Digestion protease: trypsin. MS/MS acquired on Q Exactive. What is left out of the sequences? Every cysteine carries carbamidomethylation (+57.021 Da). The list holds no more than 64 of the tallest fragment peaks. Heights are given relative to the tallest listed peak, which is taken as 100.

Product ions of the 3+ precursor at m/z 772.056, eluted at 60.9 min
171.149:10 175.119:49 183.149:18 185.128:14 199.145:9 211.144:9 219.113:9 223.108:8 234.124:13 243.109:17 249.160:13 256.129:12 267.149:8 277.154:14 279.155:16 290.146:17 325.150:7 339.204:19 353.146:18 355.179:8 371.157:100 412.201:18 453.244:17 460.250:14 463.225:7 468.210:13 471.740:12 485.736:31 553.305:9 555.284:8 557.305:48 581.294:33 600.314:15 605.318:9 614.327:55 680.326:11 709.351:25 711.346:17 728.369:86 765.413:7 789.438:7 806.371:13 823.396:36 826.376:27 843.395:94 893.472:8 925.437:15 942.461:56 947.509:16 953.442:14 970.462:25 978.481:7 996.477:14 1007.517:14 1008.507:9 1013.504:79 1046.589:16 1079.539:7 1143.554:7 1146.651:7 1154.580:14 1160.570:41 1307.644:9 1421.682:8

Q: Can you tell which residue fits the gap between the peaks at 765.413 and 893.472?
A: For a gap of 128.059, the match is glutamine (Q), with residue mass 128.059.

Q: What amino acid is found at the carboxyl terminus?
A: R, that is, arginine.

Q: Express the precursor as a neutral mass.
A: 2313.146 Da, obtained as 3 × (m/z − 1.00728).

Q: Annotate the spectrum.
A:
| m/z | ion |
|---|---|
| 175.119 | y1 +R |
| 290.146 | y2 +D |
| 460.250 | y4 +GL |
| 557.305 | y5 +P |
| 279.155 | y5^2 |
| 614.327 | y6 +G |
| 728.369 | y7 +N |
| 843.395 | y8 +D |
| 942.461 | y9 +V |
| 471.740 | y9^2 |
| 1013.504 | y10 +A |
| 1160.570 | y11 +F |
| 1307.644 | y12 +F |
| 1421.682 | y13 +N |
| 711.346 | y13^2 |
| 185.128 | b2 +LA |
| 339.204 | b4 +PG |
| 555.284 | b6 +TD |
| 765.413 | b8 +PI |
| 893.472 | b9 +Q |
| 1007.517 | b10 +N |
| 1154.580 | b11 +F |
| 826.376 | y8-17 |
| 925.437 | y9-17 |
| 463.225 | y9-17^2 |
| 996.477 | y10-17 |
| 1143.554 | y11-17 |
| 823.396 | y15-17^2 |
| 183.149 | int PI-28 |
| 211.144 | int PI |
| 219.113 | int FA |
| 243.109 | int QN |
| 256.129 | int PGT |
| 371.157 | int PGTD |
| 453.244 | int PIQN |
| 468.210 | int PGTDP |
| 581.294 | int PGTDPI |
| 600.314 | int PIQNF |

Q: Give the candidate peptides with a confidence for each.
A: LAPGTDPIQNFFAVDNGPGLDR (very high, 99%)

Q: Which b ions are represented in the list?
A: b2, b4, b6, b8, b9, b10 and b11.

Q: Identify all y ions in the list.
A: y1, y2, y4, y5, y6, y7, y8, y9, y10, y11, y12 and y13.